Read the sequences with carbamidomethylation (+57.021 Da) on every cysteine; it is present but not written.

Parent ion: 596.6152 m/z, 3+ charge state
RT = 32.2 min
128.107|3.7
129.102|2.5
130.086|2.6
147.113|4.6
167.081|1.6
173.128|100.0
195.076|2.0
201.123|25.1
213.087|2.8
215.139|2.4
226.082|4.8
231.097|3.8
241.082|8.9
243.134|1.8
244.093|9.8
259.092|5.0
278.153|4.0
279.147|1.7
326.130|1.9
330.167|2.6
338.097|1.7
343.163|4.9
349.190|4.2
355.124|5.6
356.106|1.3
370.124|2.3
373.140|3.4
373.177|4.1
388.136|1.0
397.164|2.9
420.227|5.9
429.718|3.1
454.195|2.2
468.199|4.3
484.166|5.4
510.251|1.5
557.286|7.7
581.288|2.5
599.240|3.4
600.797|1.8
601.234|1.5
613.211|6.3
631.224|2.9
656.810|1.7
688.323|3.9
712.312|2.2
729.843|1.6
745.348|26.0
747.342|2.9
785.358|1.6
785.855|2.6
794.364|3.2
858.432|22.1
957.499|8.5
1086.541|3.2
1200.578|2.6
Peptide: SLEEQ[+0.9840]NEVIGMHAAMK - high, 95%
PTMs: deamidation on Q5
Formula: C74H122N20O27S2
Calculated monoisotopic mass: 1786.8230 Da
Observed mass: 1786.824 Da
Order not shown by the fragments: S1-L2, E4-Q5
Fragment annotation:
- y1, 147.113
- y2, 278.153
- y3, 349.190
- y4, 420.227
- y5, 557.286
- y5^2, 279.147
- y6, 688.323
- y7, 745.348
- y7^2, 373.177
- y8, 858.432
- y8^2, 429.718
- y9, 957.499
- y10, 1086.541
- y11, 1200.578
- y11^2, 600.797
- y13^2, 729.843
- y14^2, 794.364
- b2, 201.123
- b3, 330.167
- y1-H2O, 129.102
- y1-NH3, 130.086
- y12-NH3^2, 656.810
- y14-H2O^2, 785.358
- y14-NH3^2, 785.855
- a2, 173.128
- internal LE-CO, 215.139
- internal EE-CO, 231.097
- internal EE-H2O, 241.082
- internal LE, 243.134
- internal Q[+0.9840]N, 244.093
- internal EE, 259.092
- internal GMH, 326.130
- internal NEV, 343.163
- internal EEQ[+0.9840]-H2O, 370.124
- internal EEQ[+0.9840], 388.136
- internal GMHA, 397.164

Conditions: The origin of the sample is Homo sapiens. Conditions of this sample: method: LC-MS/MS Q Exactive. The digestion used trypsin. Which fragmentation method? HCD.